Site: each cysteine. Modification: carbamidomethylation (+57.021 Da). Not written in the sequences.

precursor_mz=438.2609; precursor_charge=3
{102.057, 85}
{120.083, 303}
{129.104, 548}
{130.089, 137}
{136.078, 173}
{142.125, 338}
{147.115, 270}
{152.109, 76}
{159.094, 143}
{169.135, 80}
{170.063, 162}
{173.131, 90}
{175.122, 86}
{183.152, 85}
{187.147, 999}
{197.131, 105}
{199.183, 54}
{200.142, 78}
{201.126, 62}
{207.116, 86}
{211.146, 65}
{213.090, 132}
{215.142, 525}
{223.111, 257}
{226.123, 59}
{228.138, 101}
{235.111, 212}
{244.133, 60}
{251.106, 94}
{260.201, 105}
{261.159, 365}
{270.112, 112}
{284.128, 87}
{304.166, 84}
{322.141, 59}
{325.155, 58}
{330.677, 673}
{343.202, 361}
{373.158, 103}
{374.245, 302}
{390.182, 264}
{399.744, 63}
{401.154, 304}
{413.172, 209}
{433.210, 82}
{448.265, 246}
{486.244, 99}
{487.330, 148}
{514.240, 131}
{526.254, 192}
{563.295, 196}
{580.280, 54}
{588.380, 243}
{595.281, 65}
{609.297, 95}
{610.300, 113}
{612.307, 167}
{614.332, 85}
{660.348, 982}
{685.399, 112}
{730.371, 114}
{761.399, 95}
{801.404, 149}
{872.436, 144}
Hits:
1) AKPDAEITIINK (0.99)
Modifications: none
Molecular formula: C58H101N15O19
Theoretical neutral mass: 1311.7398 Da
Precursor mass error: +16.0 ppm
Intensity explained: 20%
Bond coverage: 7 of 11
Residues whose order the peaks leave open: A1-K2, P3-E6
Identified fragments:
| m/z | ion |
|---|---|
| 129.104 | y(1)-H2O |
| 261.159 | y(2) |
| 374.245 | y(3) |
| 147.115 | y(1) |
| 588.380 | y(5) |
| 612.307 | b(6) |
| 487.330 | y(4) |
| 130.089 | y(1)-NH3 |
| 102.057 | immonium E |
| 200.142 | b(2) |
| 595.281 | b(6)-NH3 |
| 244.133 | y(2)-NH3 |

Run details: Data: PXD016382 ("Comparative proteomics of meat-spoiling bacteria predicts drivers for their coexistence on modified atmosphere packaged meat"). Experimental condition: material: bacterial cells; medium: meat simulation medium; time: exponential growth phase. Cleavage enzyme: trypsin. For these measurements the instrument was Q Exactive HF-X and fragmentation was done by HCD.